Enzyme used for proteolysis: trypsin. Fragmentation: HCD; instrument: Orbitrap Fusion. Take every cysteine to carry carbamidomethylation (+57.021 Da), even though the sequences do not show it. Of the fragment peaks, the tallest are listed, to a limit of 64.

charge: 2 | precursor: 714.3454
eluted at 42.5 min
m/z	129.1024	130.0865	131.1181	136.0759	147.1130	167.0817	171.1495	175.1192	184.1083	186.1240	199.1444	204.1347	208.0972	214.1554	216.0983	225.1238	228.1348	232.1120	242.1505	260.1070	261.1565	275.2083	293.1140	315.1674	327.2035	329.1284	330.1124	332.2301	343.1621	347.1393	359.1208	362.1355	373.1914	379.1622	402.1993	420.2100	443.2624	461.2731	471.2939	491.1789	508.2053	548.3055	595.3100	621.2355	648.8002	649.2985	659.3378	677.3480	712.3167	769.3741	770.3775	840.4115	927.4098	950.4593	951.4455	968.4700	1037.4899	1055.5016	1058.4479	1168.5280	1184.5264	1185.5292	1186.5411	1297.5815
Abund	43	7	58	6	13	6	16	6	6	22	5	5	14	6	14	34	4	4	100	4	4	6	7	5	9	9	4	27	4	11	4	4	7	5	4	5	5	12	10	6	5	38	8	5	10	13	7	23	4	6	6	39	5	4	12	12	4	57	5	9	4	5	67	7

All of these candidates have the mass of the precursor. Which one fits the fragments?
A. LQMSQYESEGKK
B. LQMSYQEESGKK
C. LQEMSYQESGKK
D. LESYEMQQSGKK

It is A, LQMSQYESEGKK. The b and y ion matches total 12 for A, 10 for B, 7 for C and 3 for D.

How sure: 0.99
Ions assigned: y1-H2O at 129.1024 | y1-NH3 at 130.0865 | immonium Y at 136.0759 | y1 at 147.1130 | int(GK) at 186.1240 | a2 at 214.1554 | int(SQ) at 216.0983 | b2-NH3 at 225.1238 | int(QM-CO) at 232.1120 | b2 at 242.1505 | int(QM) at 260.1070 | y2 at 275.2083 | int(YE) at 293.1140 | int(EGK) at 315.1674 | int(QMS-H2O) at 329.1284 | y3 at 332.2301 | int(QMS) at 347.1393 | b3 at 373.1914 | int(SQY) at 379.1622 | int(SEGK) at 402.1993 | y4-H2O at 443.2624 | y4 at 461.2731 | int(SQYE) at 508.2053 | y5 at 548.3055 | y11-H2O^2 at 648.8002 | y11-H2O^2 iso1 at 649.2985 | y6-H2O at 659.3378 | y6 at 677.3480 | y7 at 840.4115 | y8-H2O at 950.4593 | y8-NH3 at 951.4455 | y8 at 968.4700 | y9-H2O at 1037.4899 | y9 at 1055.5016 | y10-H2O at 1168.5280 | y10 at 1186.5411 | y11-NH3 at 1297.5815